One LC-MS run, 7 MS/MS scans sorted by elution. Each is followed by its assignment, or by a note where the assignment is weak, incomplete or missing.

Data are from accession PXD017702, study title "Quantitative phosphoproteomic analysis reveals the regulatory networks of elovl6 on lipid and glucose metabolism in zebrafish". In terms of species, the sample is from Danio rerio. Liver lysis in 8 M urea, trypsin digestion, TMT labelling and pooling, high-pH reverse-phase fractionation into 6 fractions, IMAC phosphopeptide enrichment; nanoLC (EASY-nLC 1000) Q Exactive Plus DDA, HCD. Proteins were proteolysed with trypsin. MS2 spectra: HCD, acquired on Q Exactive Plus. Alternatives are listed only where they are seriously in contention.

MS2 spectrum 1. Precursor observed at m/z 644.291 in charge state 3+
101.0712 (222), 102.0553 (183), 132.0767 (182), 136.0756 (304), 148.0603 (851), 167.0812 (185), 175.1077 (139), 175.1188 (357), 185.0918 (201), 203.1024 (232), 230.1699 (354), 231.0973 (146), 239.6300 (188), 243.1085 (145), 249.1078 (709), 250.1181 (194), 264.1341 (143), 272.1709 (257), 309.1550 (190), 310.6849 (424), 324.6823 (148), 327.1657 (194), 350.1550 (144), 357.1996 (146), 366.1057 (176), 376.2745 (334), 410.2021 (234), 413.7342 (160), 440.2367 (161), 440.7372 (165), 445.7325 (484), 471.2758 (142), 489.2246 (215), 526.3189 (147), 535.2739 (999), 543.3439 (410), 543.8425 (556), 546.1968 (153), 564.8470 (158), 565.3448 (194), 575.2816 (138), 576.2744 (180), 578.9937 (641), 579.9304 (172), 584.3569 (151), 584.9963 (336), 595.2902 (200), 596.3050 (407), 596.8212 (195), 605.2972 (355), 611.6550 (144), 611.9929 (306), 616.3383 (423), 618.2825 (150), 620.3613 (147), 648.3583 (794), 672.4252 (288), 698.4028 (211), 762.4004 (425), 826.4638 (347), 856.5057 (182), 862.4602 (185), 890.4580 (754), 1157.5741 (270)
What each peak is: [(148.0603, "y1"), (249.1078, "y2"), (350.1550, "y3"), (535.2739, "b3"), (648.3583, "b4"), (762.4004, "b5"), (890.4580, "b6"), (231.0973, "y2-H2O"), (471.2758, "b3-CH4SO"), (584.3569, "b4-CH4SO"), (698.4028, "b5-CH4SO"), (826.4638, "b6-CH4SO"), (1157.5741, "b9-H3PO4"), (620.3613, "a4"), (862.4602, "a6"), (309.1550, "int. PTQ-H2O"), (327.1657, "int. PTQ"), (366.1057, "int. PST[Phospho]"), (101.0712, "Q immonium"), (102.0553, "E immonium"), (230.1699, "intact tag")]
Likeliest peptide: [TMT6plex]-TM[Oxidation]GLNQPST[Phospho]PTQTTE (weak); [TMT6plex]-TM[Oxidation]GLNQPS[Phospho]TPTQTTE (very weak); [TMT6plex]-TM[Oxidation]GLNQPSTPT[Phospho]QTTE (very weak)

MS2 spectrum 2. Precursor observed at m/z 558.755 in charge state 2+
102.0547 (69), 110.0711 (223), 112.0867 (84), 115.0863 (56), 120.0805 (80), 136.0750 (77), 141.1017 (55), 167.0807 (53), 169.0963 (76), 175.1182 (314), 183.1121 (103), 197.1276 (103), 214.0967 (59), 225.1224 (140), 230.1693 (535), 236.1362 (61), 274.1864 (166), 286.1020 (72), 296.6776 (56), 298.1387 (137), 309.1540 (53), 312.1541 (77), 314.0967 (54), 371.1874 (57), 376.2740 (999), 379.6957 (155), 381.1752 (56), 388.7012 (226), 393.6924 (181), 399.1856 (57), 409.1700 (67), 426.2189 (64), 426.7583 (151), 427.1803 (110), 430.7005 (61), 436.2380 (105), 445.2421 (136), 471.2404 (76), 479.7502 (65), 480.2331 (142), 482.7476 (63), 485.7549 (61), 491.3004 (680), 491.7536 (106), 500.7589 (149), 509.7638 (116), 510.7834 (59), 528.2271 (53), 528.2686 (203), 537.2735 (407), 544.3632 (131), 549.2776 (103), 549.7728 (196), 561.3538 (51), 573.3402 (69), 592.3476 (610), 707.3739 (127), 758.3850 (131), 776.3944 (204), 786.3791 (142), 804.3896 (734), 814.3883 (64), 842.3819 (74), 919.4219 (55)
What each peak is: [(376.2740, "y1"), (491.3004, "y2"), (592.3476, "y3"), (707.3739, "y4"), (776.3944, "y5-H3PO4"), (388.7012, "y5-H3PO4++"), (445.2421, "y6-H3PO4++"), (225.1224, "b2-H2O"), (312.1541, "b3-H3PO4"), (427.1803, "b4-H3PO4"), (528.2271, "b5-H3PO4"), (102.0547, "a1"), (509.7638, "prec-H3PO4++"), (230.1693, "intact tag")]
Likeliest peptide: [Acetyl]-SLS[Phospho]DTDK[TMT6plex] (strong); [Acetyl]-S[Phospho]LSDTDK[TMT6plex] (very weak)

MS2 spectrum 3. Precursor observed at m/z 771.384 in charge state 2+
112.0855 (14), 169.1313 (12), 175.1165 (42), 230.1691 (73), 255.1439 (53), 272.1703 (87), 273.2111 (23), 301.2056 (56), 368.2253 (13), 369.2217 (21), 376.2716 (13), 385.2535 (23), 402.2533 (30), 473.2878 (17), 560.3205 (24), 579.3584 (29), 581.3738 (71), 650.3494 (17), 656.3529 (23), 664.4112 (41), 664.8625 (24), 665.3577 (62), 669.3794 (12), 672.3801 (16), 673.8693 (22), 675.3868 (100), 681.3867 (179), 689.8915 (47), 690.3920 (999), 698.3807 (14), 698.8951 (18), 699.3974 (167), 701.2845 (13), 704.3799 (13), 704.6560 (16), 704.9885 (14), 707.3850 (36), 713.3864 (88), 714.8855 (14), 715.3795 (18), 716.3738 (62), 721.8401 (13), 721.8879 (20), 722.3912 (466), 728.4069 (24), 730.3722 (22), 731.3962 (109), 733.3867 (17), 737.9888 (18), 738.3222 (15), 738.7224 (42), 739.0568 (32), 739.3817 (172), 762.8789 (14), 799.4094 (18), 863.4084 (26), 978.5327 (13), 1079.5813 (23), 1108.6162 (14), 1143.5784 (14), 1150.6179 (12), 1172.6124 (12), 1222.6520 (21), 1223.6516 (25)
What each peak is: [(175.1165, "y1"), (272.1703, "y2"), (385.2535, "y3"), (581.3738, "y5"), (728.4069, "y6"), (301.2056, "b1"), (402.2533, "b2"), (473.2878, "b3"), (560.3205, "b4"), (255.1439, "y2-NH3"), (368.2253, "y3-NH3"), (664.4112, "y6-CH4SO"), (1143.5784, "y11-H3PO4"), (716.3738, "b6-H3PO4"), (863.4084, "b7-H3PO4"), (1172.6124, "b10-H3PO4"), (273.2111, "a1"), (722.3912, "prec-H3PO4++"), (739.3817, "prec-CH4SO++"), (112.0855, "R-NH3 immonium"), (230.1691, "intact tag")]
Likeliest peptide: [TMT6plex]-ATASS[Phospho]SM[Oxidation]PVLPR (weak); [TMT6plex]-ATASSS[Phospho]M[Oxidation]PVLPR (weak)

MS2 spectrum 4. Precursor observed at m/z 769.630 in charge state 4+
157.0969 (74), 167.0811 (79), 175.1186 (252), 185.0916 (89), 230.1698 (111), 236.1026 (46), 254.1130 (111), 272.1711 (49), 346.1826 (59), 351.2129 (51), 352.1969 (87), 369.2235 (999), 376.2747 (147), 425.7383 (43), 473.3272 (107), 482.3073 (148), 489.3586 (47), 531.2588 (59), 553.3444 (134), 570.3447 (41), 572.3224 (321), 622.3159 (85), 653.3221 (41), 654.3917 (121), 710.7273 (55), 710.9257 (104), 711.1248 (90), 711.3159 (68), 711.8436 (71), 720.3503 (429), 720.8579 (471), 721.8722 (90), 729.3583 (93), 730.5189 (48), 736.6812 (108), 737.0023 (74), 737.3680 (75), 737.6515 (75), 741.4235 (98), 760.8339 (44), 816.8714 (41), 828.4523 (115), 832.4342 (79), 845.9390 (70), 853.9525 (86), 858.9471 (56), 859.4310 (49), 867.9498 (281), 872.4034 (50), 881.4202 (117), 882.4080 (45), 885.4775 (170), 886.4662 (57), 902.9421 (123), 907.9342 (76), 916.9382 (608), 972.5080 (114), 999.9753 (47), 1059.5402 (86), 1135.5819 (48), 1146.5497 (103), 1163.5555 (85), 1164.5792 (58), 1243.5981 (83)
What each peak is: [(175.1186, "y1"), (272.1711, "y2"), (369.2235, "y3"), (482.3073, "y4"), (553.3444, "y5"), (654.3917, "y6"), (741.4235, "y7"), (828.4523, "y8"), (885.4775, "y9"), (972.5080, "y10"), (1059.5402, "y11"), (622.3159, "y13++"), (653.3221, "b10++"), (881.4202, "b16++"), (916.9382, "b17++"), (351.2129, "y3-H2O"), (352.1969, "y3-NH3"), (572.3224, "b4-H3PO4"), (832.4342, "b16-H3PO4++"), (867.9498, "b17-H3PO4++"), (907.9342, "b17-H2O++"), (999.9753, "b19-H2O++"), (157.0969, "int. SP-CO"), (167.0811, "int. SP-H2O"), (185.0916, "int. SP"), (230.1698, "intact tag")]
Likeliest peptide: [TMT6plex]-TATS[Phospho]PPTSPRPGSGTGAPSSSGSSTAIPPR (moderate); [TMT6plex]-TAT[Phospho]SPPTSPRPGSGTGAPSSSGSSTAIPPR (very weak); [TMT6plex]-TATSPPTS[Phospho]PRPGSGTGAPSSSGSSTAIPPR (very weak); [TMT6plex]-T[Phospho]ATSPPTSPRPGSGTGAPSSSGSSTAIPPR (very weak)

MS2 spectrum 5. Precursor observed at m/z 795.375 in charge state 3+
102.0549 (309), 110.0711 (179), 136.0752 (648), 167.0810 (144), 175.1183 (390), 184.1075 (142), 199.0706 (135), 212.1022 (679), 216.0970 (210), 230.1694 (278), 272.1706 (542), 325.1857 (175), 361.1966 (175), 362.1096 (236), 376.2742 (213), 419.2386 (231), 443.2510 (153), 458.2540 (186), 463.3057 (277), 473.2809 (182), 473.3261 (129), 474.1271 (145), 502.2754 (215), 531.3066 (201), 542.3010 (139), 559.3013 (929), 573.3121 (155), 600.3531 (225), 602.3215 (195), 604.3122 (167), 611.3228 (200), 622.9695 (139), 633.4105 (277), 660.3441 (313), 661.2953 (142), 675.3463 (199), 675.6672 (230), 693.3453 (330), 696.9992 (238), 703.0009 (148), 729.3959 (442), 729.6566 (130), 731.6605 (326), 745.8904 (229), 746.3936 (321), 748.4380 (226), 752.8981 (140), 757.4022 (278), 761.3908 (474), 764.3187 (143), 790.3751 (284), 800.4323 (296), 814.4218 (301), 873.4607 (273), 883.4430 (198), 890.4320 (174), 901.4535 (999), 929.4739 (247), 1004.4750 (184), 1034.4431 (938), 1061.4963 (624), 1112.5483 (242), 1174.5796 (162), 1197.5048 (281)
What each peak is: [(175.1183, "y1"), (272.1706, "y2"), (419.2386, "y3"), (458.2540, "b3"), (559.3013, "b4"), (757.4022, "b6"), (814.4218, "b7"), (901.4535, "b8"), (1112.5483, "b10"), (502.2754, "y4-H3PO4"), (573.3121, "y5-H3PO4"), (660.3441, "y6-H3PO4"), (761.3908, "y7-H3PO4"), (890.4320, "y8-H3PO4"), (1004.4750, "y9-H3PO4"), (1061.4963, "y10-H3PO4"), (1174.5796, "y11-H3PO4"), (693.3453, "y13-H3PO4++"), (883.4430, "b8-H2O"), (531.3066, "a4"), (873.4607, "a8"), (325.1857, "int. PNL"), (102.0549, "E immonium"), (230.1694, "intact tag")]
Likeliest peptide: [TMT6plex]-GGNTPTGSPNLGNETSAT[Phospho]FPR (strong)

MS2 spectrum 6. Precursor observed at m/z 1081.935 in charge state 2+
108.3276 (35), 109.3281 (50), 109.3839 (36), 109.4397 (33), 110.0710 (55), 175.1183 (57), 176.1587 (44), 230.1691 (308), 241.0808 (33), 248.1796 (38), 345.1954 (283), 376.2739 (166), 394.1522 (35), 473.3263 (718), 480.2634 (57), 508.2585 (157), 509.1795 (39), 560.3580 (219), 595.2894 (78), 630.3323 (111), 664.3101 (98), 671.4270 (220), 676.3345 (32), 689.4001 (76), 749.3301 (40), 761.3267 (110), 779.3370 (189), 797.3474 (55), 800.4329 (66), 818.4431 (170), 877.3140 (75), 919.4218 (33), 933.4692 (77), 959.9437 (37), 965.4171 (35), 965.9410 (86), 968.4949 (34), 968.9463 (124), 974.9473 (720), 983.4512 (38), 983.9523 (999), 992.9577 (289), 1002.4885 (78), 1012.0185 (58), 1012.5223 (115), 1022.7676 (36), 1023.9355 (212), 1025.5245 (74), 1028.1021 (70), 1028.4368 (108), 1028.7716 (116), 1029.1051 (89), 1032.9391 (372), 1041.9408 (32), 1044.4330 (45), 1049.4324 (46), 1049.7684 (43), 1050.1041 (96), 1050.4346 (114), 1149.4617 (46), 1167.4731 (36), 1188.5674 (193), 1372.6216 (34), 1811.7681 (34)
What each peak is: [(376.2739, "y1"), (473.3263, "y2"), (560.3580, "y3"), (689.4001, "y4"), (818.4431, "y5"), (933.4692, "y6"), (345.1954, "b1"), (508.2585, "b2"), (595.2894, "b3"), (877.3140, "b5"), (800.4329, "y5-H2O"), (1002.4885, "y7-H3PO4"), (1188.5674, "y8-H3PO4"), (664.3101, "b4-H3PO4"), (779.3370, "b5-H3PO4"), (965.4171, "b6-H3PO4"), (480.2634, "a2"), (1032.9391, "prec-H3PO4++"), (230.1691, "intact tag")]
Likeliest peptide: [TMT6plex]-DYSS[Phospho]DWS[Phospho]DEESPK[TMT6plex] (very strong)

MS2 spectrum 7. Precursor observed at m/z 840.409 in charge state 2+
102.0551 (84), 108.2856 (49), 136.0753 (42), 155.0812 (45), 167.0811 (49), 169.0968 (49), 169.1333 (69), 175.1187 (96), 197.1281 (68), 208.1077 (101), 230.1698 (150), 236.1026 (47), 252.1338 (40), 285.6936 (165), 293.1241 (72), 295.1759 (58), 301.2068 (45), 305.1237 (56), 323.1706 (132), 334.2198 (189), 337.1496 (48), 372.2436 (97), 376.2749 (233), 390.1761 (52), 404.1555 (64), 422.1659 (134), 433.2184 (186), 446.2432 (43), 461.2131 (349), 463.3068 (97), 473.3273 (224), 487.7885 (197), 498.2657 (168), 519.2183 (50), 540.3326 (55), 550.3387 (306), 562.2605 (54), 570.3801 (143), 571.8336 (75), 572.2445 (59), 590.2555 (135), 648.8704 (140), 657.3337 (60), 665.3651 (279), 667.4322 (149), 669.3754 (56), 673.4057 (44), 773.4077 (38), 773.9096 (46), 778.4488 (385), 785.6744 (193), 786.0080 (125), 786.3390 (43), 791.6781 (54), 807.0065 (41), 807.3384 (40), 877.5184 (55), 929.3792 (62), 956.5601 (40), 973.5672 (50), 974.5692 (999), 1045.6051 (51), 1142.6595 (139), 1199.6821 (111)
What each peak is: [(376.2749, "y1"), (463.3068, "y2"), (550.3387, "y3"), (665.3651, "y4"), (778.4488, "y5"), (877.5184, "y6"), (974.5692, "y7"), (487.7885, "y7++"), (1045.6051, "y8"), (1142.6595, "y9"), (571.8336, "y9++"), (1199.6821, "y10"), (648.8704, "y11++"), (956.5601, "y7-H2O"), (102.0551, "a1"), (155.0812, "int. PG"), (169.0968, "int. PA"), (169.1333, "int. PV-CO"), (197.1281, "int. PV"), (252.1338, "int. PGP"), (323.1706, "int. PGPA"), (230.1698, "intact tag")]
Likeliest peptide: [Acetyl]-SSS[Phospho]PGPAPVLDSSK[TMT6plex] (moderate); [Acetyl]-SS[Phospho]SPGPAPVLDSSK[TMT6plex] (very weak); [Acetyl]-S[Phospho]SSPGPAPVLDSSK[TMT6plex] (very weak)